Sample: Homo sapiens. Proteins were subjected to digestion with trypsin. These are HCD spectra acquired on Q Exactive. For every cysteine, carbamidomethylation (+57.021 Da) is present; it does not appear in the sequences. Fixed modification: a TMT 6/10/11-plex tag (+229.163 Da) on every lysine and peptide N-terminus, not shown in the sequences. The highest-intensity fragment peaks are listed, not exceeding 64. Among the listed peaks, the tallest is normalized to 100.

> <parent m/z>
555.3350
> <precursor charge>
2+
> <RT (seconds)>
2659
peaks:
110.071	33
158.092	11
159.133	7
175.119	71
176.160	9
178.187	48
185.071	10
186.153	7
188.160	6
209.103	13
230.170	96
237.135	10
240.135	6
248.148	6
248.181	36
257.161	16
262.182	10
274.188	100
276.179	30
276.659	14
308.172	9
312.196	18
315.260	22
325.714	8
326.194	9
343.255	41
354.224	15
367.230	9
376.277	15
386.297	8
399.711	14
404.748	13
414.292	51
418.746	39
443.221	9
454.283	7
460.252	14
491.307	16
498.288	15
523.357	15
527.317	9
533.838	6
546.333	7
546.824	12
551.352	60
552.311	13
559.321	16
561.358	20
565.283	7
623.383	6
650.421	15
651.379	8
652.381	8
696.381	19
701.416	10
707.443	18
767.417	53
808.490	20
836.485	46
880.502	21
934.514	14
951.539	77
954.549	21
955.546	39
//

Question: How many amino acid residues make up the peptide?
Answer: Length: 8 residues.

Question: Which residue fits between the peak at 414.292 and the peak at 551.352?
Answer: Measured gap 137.060 versus residue mass 137.059: a match to histidine (H).

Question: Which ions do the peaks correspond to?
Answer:
  175.119 y1
  274.188 y2
  460.252 y4
  559.321 y5
  696.381 y6
  767.417 y7
  343.255 b1
  414.292 b2
  551.352 b3
  650.421 b4
  325.714 b4++
  707.443 b5
  354.224 b5++
  836.485 b6
  418.746 b6++
  158.092 y1-NH3
  257.161 y2-NH3
  443.221 y4-NH3
  315.260 a1
  386.297 a2
  523.357 a3
  808.490 a6
  546.333 p-H2O++
  546.824 p-NH3++
  209.103 int. AH
  237.135 int. HV
  308.172 int. AHV
  110.071 imm. H
  230.170 whole tag

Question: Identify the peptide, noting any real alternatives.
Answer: LAHVGEVR
Confidence in the match: 99%